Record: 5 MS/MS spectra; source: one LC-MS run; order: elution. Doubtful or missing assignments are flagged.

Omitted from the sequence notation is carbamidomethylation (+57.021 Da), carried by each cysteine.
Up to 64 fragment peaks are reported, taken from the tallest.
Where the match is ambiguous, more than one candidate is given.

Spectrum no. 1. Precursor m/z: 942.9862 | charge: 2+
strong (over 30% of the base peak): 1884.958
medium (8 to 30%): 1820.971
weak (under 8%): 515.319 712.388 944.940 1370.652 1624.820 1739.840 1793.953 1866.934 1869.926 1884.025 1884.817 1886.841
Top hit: M[Oxidation]LYNSQYANRLPIGTK
How sure: 60%
Labelled peaks:
515.319  y5
1624.820  y14
1370.652  b11
1884.958  p

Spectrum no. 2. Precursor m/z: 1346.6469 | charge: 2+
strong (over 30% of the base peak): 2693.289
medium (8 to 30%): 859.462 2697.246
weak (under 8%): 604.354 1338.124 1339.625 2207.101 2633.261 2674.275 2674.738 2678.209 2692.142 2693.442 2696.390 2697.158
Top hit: GDANQPNGYIATSTQDTVPSANPFVK
How sure: 60%
Labelled peaks:
604.354  y5
859.462  y8
2207.101  y21
1338.124  p-17^2

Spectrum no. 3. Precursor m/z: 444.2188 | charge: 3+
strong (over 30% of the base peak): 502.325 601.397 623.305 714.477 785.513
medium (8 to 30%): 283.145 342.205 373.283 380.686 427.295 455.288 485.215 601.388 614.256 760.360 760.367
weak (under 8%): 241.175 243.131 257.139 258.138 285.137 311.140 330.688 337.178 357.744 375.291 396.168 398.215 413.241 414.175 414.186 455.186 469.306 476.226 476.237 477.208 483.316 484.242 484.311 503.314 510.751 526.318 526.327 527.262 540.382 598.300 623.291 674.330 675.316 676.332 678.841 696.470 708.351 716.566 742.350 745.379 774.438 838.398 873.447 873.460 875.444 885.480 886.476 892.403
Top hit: FYFIHFEAEK
How sure: 99%
Labelled peaks:
476.237  y4
623.305  y5
760.360  y6
380.686  y6^2
873.447  y7
311.140  b2
708.351  b5
742.350  y6-18
283.145  a2

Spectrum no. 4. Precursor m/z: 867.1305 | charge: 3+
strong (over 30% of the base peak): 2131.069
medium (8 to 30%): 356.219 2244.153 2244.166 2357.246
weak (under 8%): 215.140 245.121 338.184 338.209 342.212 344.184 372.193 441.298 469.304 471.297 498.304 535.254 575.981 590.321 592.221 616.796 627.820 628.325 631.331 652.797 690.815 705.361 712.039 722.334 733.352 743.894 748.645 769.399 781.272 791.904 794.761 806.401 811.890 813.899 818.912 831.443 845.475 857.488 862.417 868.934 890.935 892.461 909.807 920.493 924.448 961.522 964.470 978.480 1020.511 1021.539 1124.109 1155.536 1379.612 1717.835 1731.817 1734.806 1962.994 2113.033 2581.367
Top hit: ELILPALTQIKEYYKDNTDFGK
How sure: 90%
Labelled peaks:
924.448  y8
1379.612  y11
1962.994  y16
2131.069  y18
2244.153  y19
2357.246  y20
356.219  b3
469.304  b4
535.254  y9-18^2
1731.817  y14-17
2113.033  y18-18
338.209  b3-18
215.140  a2
471.297  internal TQIK

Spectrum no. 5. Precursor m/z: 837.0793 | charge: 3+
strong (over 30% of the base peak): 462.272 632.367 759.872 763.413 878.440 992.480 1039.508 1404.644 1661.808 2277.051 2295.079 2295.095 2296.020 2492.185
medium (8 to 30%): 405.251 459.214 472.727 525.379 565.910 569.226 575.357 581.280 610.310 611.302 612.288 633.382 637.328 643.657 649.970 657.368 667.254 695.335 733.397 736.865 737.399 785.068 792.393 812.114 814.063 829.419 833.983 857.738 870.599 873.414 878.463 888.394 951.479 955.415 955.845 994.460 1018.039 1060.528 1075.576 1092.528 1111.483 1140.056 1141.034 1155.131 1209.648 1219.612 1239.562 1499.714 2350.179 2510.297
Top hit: TIYEDAHIFAENLNDMGLLSSR
How sure: 90%
Labelled peaks:
462.272  y4
575.357  y5
632.367  y6
763.413  y7
878.440  y8
992.480  y9
1219.612  y11
610.310  y11^2
2295.079  y20
581.280  b10^2
1404.644  b12
1661.808  y15-18
2277.051  y20-18
1499.714  b13-18

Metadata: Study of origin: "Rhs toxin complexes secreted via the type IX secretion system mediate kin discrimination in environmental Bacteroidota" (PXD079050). Sample species: Chryseobacterium nematophagum. Sample details: material: culture supernatant (secreted proteins); time: overnight culture; extract: TCA precipitation. enzyme=trypsin. Acquisition instrument: timsTOF HT.